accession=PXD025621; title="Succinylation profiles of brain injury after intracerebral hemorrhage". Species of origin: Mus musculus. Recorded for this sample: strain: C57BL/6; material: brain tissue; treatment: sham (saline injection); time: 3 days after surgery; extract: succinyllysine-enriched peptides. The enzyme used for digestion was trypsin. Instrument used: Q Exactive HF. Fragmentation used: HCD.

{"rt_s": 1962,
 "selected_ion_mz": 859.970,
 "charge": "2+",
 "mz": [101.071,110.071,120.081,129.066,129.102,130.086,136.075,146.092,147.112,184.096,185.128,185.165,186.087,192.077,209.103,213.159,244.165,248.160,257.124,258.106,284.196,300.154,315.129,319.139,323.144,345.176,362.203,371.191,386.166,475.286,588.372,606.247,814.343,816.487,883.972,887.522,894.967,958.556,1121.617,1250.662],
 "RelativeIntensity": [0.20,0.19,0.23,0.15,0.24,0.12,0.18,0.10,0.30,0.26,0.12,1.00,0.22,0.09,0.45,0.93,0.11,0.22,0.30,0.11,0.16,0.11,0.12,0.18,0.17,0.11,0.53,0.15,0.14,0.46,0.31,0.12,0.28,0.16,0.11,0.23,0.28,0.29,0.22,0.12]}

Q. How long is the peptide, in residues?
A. Residues: 15.

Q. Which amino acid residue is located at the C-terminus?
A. It is lysine (K).

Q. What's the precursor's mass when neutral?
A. 1717.925 Da, i.e. (m/z − 1.00728) × 2.

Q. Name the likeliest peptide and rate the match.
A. VLAGQEYAAK[Succinyl]IINTK
Certainty: very strong

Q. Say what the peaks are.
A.
immonium Q	101.07
int(AG)	129.07
y1-H2O	129.10
y1-NH3	130.09
immonium Y	136.08
y1	147.11
int(LA)	185.13
a2	185.17
int(GQ)	186.09
b2	213.16
y2	248.16
int(AGQ)	257.12
int(QE)	258.11
b3	284.20
int(AK[Succinyl])	300.15
int(GQE)	315.13
y3-NH3	345.18
y3	362.20
int(AAK[Succinyl])	371.19
int(AGQE)	386.17
y4	475.29
y5	588.37
y6	816.49
y7	887.52
y8	958.56
y9	1121.62
y10	1250.66

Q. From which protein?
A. Calcium/calmodulin-dependent protein kinase type II subunit alpha (Camk2a, P11798), residues 33 to 47.

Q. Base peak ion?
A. The m/z 185.165 peak is a2, meaning the first 2 residues (VL), charge 1+, minus CO.